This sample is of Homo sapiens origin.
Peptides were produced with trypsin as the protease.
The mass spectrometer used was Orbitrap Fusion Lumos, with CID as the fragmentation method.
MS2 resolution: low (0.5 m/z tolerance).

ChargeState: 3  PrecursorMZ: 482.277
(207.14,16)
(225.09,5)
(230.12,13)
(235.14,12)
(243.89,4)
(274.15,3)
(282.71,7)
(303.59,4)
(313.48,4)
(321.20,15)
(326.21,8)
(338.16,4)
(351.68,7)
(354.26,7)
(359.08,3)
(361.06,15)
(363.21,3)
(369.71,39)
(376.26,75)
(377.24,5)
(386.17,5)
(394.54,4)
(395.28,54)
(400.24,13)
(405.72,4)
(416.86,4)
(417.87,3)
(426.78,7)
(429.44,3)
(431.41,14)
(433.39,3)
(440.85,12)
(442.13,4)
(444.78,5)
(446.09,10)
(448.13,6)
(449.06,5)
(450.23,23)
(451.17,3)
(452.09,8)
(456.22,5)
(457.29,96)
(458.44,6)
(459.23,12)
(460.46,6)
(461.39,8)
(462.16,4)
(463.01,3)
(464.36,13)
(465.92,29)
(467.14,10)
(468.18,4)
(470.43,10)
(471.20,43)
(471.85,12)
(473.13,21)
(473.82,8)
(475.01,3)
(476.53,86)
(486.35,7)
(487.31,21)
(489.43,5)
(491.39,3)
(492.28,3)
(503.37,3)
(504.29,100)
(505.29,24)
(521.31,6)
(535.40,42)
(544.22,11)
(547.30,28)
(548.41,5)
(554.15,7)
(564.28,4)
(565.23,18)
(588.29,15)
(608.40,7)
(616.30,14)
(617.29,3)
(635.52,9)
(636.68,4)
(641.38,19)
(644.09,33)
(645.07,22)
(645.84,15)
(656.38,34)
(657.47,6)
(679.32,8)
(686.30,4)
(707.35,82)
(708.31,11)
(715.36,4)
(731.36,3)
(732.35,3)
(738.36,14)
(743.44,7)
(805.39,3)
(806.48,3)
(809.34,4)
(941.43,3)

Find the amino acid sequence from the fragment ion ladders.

The precursor ion at m/z 482.277 carries charge 3+, so its neutral mass is 1443.809 Da.

y series from the C-terminal end, starting value H2O + H+ (19.018):
y1 376.26: +357.24 = K(+229.16)
y2 504.29: +128.03 = Q
y3 641.38: +137.09 = H
y4 738.36: +96.98 = P
What is left from the last y ion to MH+: 706.46 = residues left unassigned

Start at 1.007 (a proton) and follow the b series from the N-terminus:
b2 400.24: +399.23 = a gap consistent with A + V, or G + L/I, after taking off the terminal +229.16
b3 547.30: +147.06 = F
b4 707.35: +160.05 = C(+57.02)
b6 941.43: +234.08 = a gap consistent with A + Y, or F + S, or H + P, or M(+15.99) + S
Step from the final b ion to the whole peptide (MH+ - H2O): 485.38 = a gap consistent with K(+229.16) + Q

Partial sequence: <399.23>FC[+57.0215]PHQK[+229.1629].

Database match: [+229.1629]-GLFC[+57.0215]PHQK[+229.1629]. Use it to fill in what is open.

- [+229.1629]-GL: calculated 399.268, observed 399.23
Calculated mass 1443.806 Da; observed 1443.809 Da.

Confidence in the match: high
Fragment ions: 376.26 -> y1; 504.29 -> y2; 641.38 -> y3; 321.20 -> y3(2+); 738.36 -> y4; 369.71 -> y4(2+); 450.23 -> y5(2+); 400.24 -> b2; 547.30 -> b3; 707.35 -> b4; 941.43 -> b6; 471.20 -> b6(2+); 535.40 -> b7(2+); 486.35 -> y2-18; 487.31 -> y2-17; 476.53 -> parent-18(3+); 377.24 -> y1 isotope; 505.29 -> y2 isotope; 548.41 -> b3 isotope; 708.31 -> b4 isotope